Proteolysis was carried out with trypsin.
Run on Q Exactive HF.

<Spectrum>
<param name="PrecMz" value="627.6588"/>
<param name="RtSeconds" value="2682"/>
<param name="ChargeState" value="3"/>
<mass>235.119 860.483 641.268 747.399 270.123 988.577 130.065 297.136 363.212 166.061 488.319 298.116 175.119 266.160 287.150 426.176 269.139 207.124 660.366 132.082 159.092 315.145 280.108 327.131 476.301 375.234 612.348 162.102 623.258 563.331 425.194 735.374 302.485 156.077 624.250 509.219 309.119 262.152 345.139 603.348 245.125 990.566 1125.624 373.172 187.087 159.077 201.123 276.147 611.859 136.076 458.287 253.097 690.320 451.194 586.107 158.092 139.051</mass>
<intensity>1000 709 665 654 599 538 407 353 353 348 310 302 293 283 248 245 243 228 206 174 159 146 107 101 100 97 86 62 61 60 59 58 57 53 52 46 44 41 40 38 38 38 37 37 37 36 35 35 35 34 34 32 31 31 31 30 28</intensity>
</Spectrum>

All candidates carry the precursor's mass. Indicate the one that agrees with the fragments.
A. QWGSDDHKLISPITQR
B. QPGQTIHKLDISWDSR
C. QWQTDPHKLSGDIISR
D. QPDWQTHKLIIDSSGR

(C)
In terms of matched b and y ions, the counts are 2 for A, 2 for B, 12 for C and 6 for D.

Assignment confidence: confident
Ion assignments: 175.119 = y1, 262.152 = y2, 375.234 = y3, 488.319 = y4, 603.348 = y5, 660.366 = y6, 747.399 = y7, 860.483 = y8, 988.577 = y9, 1125.624 = y10, 563.331 = y10++, 315.145 = b2, 158.092 = y1-NH3, 245.125 = y2-NH3, 297.136 = b2-H2O, 298.116 = b2-NH3, 425.194 = b3-H2O, 426.176 = b3-NH3, 641.268 = b5-H2O, 287.150 = a2, 201.123 = int(LS), 207.124 = int(PH-CO), 235.119 = int(PH), 266.160 = int(HK), 327.131 = int(QTD-H2O), 345.139 = int(QTD), 363.212 = int(PHK), 373.172 = int(LSGD), 451.194 = int(TDPH), 476.301 = int(PHKL), 159.092 = imm(W)